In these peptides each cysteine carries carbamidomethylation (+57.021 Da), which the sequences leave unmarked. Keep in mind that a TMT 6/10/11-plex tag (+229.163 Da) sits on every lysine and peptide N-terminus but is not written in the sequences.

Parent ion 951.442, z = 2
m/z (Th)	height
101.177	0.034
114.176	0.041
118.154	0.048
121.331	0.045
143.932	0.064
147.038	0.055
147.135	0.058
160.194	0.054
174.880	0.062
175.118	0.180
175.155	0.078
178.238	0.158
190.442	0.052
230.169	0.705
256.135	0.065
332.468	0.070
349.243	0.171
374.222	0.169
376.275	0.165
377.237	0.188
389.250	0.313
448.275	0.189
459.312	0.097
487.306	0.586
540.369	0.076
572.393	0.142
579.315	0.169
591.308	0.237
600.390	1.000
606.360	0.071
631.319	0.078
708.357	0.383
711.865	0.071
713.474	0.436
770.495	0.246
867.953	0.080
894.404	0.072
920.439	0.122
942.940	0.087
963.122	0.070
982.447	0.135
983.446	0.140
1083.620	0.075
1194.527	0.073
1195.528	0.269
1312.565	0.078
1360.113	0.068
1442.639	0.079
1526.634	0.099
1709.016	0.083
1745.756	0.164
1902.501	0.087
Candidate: FAMEPDEFDSDTLR (0.99)
Mods: only the fixed ones
Theoretical neutral mass: 1900.8716 Da
Intensity explained: 36%
From protein: Protein disulfide-isomerase (PDIA4, A0ABI8A4T8)
Protein positions: 636-649
Species: Felis catus
Neutral mass: 1900.869 Da
Stretches of unproven order: P5-D6, E7-D9, S10-D11, T12-L13
Interpreted peaks:
* 175.118 = y1
* 230.169 = cleaved tag
* 349.243 = a1
* 377.237 = b1
* 389.250 = y3
* 448.275 = b2
* 579.315 = b3
* 591.308 = y5
* 708.357 = b4
* 920.439 = b6
* 982.447 = y8
* 983.446 = y8 isotope
* 1194.527 = y10

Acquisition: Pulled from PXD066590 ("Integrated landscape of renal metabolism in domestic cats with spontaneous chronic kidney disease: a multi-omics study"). The sample analysed here came from Felis catus. Digestion of the proteins employed trypsin. Mass spectrometer used: Orbitrap Fusion Lumos.